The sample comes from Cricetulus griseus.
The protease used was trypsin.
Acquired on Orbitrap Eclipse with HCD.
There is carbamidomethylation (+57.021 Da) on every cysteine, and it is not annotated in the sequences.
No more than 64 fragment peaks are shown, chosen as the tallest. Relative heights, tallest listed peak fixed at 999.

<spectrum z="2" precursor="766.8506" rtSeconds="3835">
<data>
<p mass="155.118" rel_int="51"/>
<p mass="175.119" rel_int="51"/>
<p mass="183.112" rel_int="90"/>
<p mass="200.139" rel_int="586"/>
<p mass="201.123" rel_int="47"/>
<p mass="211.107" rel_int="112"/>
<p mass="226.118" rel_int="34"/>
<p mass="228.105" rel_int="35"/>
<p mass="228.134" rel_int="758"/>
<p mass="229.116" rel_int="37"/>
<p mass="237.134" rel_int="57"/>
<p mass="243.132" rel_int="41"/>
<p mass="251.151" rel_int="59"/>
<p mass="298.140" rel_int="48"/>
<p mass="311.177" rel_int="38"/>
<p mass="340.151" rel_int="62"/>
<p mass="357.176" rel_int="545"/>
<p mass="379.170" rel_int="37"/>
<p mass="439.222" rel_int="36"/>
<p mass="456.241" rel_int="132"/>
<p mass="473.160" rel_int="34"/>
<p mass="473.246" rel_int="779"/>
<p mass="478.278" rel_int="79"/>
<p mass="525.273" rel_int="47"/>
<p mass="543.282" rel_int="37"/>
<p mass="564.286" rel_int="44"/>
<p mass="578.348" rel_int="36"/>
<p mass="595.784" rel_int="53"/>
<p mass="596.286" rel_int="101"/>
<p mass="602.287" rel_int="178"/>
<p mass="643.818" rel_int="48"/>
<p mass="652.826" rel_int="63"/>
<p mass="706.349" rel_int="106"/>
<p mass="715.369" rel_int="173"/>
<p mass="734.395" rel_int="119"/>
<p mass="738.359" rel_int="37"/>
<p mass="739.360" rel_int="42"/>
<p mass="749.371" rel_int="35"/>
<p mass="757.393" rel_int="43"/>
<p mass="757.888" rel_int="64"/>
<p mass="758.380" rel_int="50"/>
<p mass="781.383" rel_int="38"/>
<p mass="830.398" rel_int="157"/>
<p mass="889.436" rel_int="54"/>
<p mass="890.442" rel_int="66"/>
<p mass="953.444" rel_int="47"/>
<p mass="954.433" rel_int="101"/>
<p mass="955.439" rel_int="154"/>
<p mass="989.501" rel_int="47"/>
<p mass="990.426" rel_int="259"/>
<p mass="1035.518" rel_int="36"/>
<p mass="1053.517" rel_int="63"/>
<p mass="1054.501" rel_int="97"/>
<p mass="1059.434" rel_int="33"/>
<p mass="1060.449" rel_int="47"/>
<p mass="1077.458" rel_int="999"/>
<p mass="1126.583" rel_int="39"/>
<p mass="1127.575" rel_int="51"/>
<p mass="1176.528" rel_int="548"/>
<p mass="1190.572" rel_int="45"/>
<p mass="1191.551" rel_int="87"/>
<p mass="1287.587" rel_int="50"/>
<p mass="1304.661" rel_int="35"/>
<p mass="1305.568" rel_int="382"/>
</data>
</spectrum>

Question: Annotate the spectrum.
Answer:
  175.119 y1
  200.139 a2
  201.123 internal EV-CO
  211.107 b2-NH3
  228.134 b2
  229.116 internal EV
  243.132 internal LE
  340.151 b3-NH3
  357.176 b3
  439.222 b4-NH3
  456.241 b4
  473.246 y5
  602.287 y6
  715.369 y7
  830.398 y8
  990.426 y9
  1060.449 b9
  1077.458 y10
  1176.528 y11
  1305.568 y12

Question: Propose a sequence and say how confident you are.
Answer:
1. NLEVSCDLEPGGSR, firm, 99%

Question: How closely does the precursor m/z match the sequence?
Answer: From the calculated m/z, 766.8541, an error of -4.6 ppm follows.

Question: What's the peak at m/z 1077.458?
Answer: You are looking at y10 at m/z 1077.458, which corresponds to the last 10 residues (SCDLEPGGSR), charge 1+.